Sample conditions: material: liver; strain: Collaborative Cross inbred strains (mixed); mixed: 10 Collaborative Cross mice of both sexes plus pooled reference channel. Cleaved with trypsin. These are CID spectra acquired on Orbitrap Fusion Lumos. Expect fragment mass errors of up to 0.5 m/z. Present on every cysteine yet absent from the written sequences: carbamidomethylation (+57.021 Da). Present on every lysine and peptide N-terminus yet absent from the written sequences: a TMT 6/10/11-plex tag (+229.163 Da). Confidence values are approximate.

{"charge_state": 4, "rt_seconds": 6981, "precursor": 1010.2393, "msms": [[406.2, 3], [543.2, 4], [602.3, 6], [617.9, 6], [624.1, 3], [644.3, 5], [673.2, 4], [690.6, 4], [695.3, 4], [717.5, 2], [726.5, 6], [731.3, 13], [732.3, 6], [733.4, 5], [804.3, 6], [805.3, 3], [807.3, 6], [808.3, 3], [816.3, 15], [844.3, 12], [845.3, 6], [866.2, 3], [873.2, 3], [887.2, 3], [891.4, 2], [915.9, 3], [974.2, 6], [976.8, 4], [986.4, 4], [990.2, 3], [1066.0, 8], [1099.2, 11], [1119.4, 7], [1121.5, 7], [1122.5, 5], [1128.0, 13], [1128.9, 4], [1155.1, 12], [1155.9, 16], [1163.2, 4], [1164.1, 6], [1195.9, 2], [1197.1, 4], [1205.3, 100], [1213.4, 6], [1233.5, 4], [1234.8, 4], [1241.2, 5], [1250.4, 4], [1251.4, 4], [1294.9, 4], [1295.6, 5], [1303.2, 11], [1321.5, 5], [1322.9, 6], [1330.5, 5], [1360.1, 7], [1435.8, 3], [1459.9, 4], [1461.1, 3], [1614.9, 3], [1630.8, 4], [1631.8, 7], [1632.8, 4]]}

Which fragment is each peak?
406.2	y4+
543.2	y5+
644.3	y6+
731.3	y7+
844.3	y8+
1121.5	y10+
1250.4	y11+
1321.5	y12+
1630.8	y15+
816.3	y15++
1099.2	y20++
1128.0	y21++
1163.2	y22++
602.3	b4+
673.2	b5+
804.3	b6+
891.4	b7+
1119.4	b9+
1155.1	b21++
986.4	b8-H2O+
732.3	y7+ 13C
805.3	b6+ 13C
845.3	y8+ 13C
1122.5	y10+ 13C

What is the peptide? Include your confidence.
GEADAMSLDGGFAYVAGHCGLVPVLAENYLSTHSSGR
Posterior probability: 0.99
Alternative assignments: nothing close

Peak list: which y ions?
y4, y5, y6, y7, y8, y10, y11, y12, y15, y20, y21 and y22.

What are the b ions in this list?
b4, b5, b6, b7, b9 and b21.